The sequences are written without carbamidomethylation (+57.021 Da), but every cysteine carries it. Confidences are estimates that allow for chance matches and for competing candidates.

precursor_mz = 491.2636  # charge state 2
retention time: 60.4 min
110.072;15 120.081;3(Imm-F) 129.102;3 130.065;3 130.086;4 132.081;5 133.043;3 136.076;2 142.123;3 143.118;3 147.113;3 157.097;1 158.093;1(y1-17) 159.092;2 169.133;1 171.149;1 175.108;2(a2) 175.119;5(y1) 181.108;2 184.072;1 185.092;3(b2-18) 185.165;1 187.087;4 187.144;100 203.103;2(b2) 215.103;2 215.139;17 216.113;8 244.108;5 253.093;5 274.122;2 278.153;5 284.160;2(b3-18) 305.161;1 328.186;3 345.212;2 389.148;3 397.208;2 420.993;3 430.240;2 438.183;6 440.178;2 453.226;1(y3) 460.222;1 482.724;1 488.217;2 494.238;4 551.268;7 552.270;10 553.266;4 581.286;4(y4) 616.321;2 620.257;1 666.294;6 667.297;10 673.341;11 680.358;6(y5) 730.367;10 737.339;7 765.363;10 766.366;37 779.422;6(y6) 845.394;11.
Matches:
- TTVVQFMR - 90%
Modified residues: none
Mass error: +1.3 ppm
Intensity explained: 9%
Bonds covered: 5 of 7
From protein: Uncharacterized protein (A0A0F7SR74)
Neutral mass: 980.513 Da
Order not shown by the fragments: F6-M7
Further peaks fit a co-eluting peptide: TIVDLCMK, charge 2, m/z 490.25; its peaks: y1 = 147.113, b2 = 215.139, y2 = 278.153, y3 = 438.183, y4 = 551.268, y5 = 666.294, y6 = 765.363

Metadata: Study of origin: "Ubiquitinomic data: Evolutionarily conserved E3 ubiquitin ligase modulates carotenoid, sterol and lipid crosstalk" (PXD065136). Organism: Phaffia rhodozyma. The digest was prepared with trypsin. MS/MS on Q Exactive HF-X, fragmentation by HCD.